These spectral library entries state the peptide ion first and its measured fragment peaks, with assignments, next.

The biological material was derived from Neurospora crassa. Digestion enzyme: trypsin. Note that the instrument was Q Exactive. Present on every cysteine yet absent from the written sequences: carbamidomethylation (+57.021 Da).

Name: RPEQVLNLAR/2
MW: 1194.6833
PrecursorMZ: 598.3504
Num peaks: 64
101.07 9 immonium Q
104.11 6
110.07 43
112.09 23 immonium R-NH3
115.09 12
116.07 8
120.08 10
129.10 71
130.09 11
131.12 10
133.04 18
136.08 30
141.10 15
143.12 21
147.11 15
156.08 10
157.11 27 y1-H2O
157.13 12
158.09 22 y1-NH3
169.10 17
171.11 18
175.12 100 y1
184.07 15
185.13 10
185.17 18
186.09 13
199.11 5
200.14 10
209.10 14
212.10 19
213.16 19
227.10 8
228.14 15
229.13 11 y2-NH3
229.16 11
230.08 19
254.16 14 b2
255.15 16
269.16 9
284.20 6
286.19 8
323.15 9
376.23 19
383.21 5 b3
419.23 12 b7++
568.83 16
589.35 23 precursor-H2O++
589.84 94 precursor-NH3++
610.33 20 b5
654.40 16
723.42 14 b6
750.38 19
751.44 16
813.50 19 y7
820.43 13 b7-NH3
837.46 31 b7
922.54 16 a8
942.54 21 y8
950.54 15 b8
962.54 11
963.55 12
993.57 18
1021.58 15 b9
1039.59 45 y9
How sure: 0.99

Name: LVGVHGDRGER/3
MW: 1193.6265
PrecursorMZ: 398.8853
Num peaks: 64
100.08 11
102.06 4 immonium E
110.06 4
110.07 100 immonium H
112.09 11 immonium R-NH3
113.07 7
115.09 9
116.07 6
120.08 12
124.04 4
127.09 5
129.10 42 VG-CO internal
130.09 10
130.10 4
136.08 12
139.09 5
141.07 7
145.10 12
147.11 9
155.08 2
157.10 5 VG internal
157.11 4 y1-H2O
158.09 13 y1-NH3
159.08 13
166.06 2
173.09 10
175.12 48 y1
185.06 4
185.16 38 a2
195.09 5 HG internal
213.16 7 b2
226.12 5
231.06 4
232.14 2
235.12 4
259.15 6 y4++
269.12 2
276.14 11
294.16 4 GVH internal
310.11 7 HGD internal
345.17 6 y6++
361.18 5 y3
383.68 6
405.19 16 y7-NH3++
413.70 20 y7++
431.29 2
437.22 2
444.28 7
463.24 5 y8++
466.21 6
482.74 4 y9-H2O++
483.23 7 y9-NH3++
491.75 49 y9++
500.26 5 y4-NH3
517.29 5 y4
528.80 2
541.28 21 y10++
586.36 7
629.30 8
672.30 13 y6-NH3
780.37 4
808.37 4
809.36 6 y7-NH3
826.38 5
How sure: 0.90